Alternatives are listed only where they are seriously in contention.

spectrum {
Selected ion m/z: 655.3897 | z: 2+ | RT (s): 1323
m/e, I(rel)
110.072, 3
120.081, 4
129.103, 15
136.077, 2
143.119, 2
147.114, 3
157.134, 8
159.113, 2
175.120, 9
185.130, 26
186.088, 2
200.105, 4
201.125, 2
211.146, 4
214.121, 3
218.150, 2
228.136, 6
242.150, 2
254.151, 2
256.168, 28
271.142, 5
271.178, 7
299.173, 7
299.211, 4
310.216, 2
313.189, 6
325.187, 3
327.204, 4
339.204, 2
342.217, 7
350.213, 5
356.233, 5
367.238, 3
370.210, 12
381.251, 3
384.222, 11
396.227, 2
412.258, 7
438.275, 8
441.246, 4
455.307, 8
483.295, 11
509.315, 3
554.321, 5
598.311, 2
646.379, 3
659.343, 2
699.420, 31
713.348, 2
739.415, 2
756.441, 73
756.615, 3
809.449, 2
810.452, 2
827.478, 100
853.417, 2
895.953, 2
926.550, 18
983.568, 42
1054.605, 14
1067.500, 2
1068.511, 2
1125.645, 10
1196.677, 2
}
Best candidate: LAAAGVAGPGSLAVR (0.99)
Mods: none
Molecular formula: C57H100N18O17
Theoretical neutral mass: 1308.7514 Da
Error: +10.3 ppm
Cleavages seen: 9 of 14
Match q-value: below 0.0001
From protein: Hydroxyethylthiazole kinase (thiM, A0A4P6HJC5)
Observed mass: 1308.765 Da
Peak assignments:
175.12 → y(1)
699.42 → y(7)
350.21 → y(7)++
756.44 → y(8)
827.48 → y(9)
926.55 → y(10)
983.57 → y(11)
1054.61 → y(12)
1125.65 → y(13)
1196.68 → y(14)
185.13 → b(2)
256.17 → b(3)
327.20 → b(4)
384.22 → b(5)
483.30 → b(6)
739.42 → y(8)-NH3
370.21 → y(8)-NH3++
810.45 → y(9)-NH3
554.32 → y(13)-H2O++
157.13 → a(2)
299.21 → a(4)
356.23 → a(5)
646.38 → prec-H2O++
200.11 → internal AAG
201.13 → internal SL
214.12 → internal AAA
228.14 → internal AGV
271.14 → internal AAAG
299.17 → internal AAGV
325.19 → internal VAGP

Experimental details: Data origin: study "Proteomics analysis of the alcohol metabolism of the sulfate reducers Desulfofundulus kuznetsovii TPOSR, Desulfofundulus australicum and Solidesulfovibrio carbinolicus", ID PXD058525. Recorded for this sample: material: cells; genotype: wild type; treatment: electron donor: ethanol; dose: 20 mM; medium: sulfate basal medium with cobalt and vitamin B12; time: mid-exponential phase. Cleaved with trypsin. Fragmentation by HCD; spectra measured on Orbitrap Exploris 480.